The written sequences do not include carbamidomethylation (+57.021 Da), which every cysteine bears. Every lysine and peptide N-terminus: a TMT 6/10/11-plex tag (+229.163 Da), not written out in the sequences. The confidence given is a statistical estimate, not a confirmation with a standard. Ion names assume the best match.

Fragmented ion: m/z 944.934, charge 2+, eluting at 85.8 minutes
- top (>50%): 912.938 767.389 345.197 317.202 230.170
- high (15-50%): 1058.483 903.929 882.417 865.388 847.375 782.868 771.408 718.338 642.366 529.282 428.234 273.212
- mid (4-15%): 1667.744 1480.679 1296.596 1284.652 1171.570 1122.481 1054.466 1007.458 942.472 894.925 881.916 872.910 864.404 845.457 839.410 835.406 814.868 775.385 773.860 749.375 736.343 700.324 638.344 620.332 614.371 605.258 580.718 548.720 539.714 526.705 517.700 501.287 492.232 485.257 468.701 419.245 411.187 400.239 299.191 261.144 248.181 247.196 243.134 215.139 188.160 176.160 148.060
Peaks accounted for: {"148.060": "y1 +E", "261.144": "y2 +I", "767.389": "y6", "882.417": "y7 +D", "1054.466": "y9 +GD", "1296.596": "y11 +LE", "345.197": "b1 +D", "492.232": "b2 +M(ox)", "835.406": "b5 +TLE", "1007.458": "b7 +GD", "1122.481": "b8 +D", "243.134": "y2-H2O", "864.404": "y7-H2O", "1480.679": "y13-CH4SO", "428.234": "b2-CH4SO", "529.282": "b3-CH4SO", "642.366": "b4-CH4SO", "771.408": "b5-CH4SO", "1058.483": "b8-CH4SO", "1171.570": "b9-CH4SO", "1284.652": "b10-CH4SO", "317.202": "a1", "912.938": "precursor-CH4SO^2", "230.170": "tag ion"}
Putative peptide: DM(ox)TLEGDDLILEIE plus a potassium ion in place of a proton (+37.956 Da), site not determined 0.90

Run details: This sample is of Mus musculus origin. Recorded for this sample: material: CD4+ T cell blasts; extract: streptavidin affinity purification; mixed: p110δ-AviTag vs control pull-down, unstimulated vs TCR-stimulated. The digestion used trypsin. Mass spectrometer: Q Exactive Plus. Fragmentation method: HCD.